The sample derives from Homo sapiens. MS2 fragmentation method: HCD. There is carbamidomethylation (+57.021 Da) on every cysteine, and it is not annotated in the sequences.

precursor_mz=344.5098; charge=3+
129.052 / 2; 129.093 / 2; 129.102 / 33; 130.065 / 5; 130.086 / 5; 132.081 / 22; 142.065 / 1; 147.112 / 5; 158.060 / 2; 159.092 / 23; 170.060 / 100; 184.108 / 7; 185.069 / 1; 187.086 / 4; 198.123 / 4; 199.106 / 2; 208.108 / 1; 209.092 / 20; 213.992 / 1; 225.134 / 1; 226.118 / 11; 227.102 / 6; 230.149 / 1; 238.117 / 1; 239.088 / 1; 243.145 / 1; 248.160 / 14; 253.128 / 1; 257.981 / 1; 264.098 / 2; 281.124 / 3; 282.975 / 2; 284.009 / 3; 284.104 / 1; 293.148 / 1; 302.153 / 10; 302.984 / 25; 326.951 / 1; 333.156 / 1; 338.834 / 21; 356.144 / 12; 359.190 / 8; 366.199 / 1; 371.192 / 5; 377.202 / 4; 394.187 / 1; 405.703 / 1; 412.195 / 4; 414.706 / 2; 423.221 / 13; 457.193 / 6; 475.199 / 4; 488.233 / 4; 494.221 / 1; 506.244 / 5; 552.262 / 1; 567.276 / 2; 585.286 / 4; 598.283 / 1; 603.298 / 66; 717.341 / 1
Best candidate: WNKPEETK
Probability: 99%
Elemental formula: C46H70N12O15 | Matched intensity: 49% | Observed mass: 1030.508 Da | Residues the ladder does not order: none
Peak annotations: y_1+ +K 147.112, y_2+ +T 248.160, y_3+ +E 377.202, y_4+ +E 506.244, y_5+ +P 603.298, y_5++ 302.153, y_6++ +K 366.199, y_7++ +N 423.221, y_1-H2O+ 129.102, y_1-NH3+ 130.086, y_2-H2O+ 230.149, y_3-H2O+ 359.190, y_4-H2O+ 488.233, y_5-H2O+ 585.286, y_5-H2O++ 293.148, y_7-NH3++ 414.706, b_2-NH3+ 284.104, b_3-NH3+ 412.195, precursor-NH3+++ 338.834, internal PEE 356.144, internal PEET 457.193, imm W 159.092